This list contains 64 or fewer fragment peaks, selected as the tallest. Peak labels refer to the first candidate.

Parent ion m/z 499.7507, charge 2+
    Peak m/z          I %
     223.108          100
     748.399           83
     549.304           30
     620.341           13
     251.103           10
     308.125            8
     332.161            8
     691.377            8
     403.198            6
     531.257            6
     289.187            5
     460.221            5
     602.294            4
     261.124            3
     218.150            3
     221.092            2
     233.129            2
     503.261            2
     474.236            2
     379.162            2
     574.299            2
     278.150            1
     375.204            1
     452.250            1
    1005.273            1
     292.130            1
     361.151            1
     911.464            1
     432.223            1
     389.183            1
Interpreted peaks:
a2 223.108
y8 748.399
y5 549.304
y6 620.341
b2 251.103
b3 308.125
internal APY 332.161
y7 691.377
internal AAPY 403.198
y3 289.187
internal PY 261.124
y2 218.150
internal YG 221.092
internal PY-CO 233.129
b4 379.162
y4 452.250
internal YGA 292.130
b4-H2O 361.151
y9 911.464
Ranking: {"SYGAAPYAAK": "confident"}
Chemical formula: C46H67N11O14 | Precursor mass error: -0.0 ppm | Share of listed intensity explained: 92% | Backbone bonds with an ion: 8 of 9 | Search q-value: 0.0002 | Species: Saccharomyces cerevisiae | Order not shown by the fragments: A9-K10

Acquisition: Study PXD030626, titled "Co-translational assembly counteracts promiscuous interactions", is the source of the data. Derived from Saccharomyces cerevisiae. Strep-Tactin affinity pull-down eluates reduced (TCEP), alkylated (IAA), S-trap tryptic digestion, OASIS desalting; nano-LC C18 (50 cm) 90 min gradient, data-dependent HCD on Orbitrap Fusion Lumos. Sample conditions: material: affinity pull-down eluate. Proteolysis: trypsin. The data come from Orbitrap Fusion Lumos. The peak lists were processed by MaxQuant, which moves fragments of known charge to their 1+ m/z.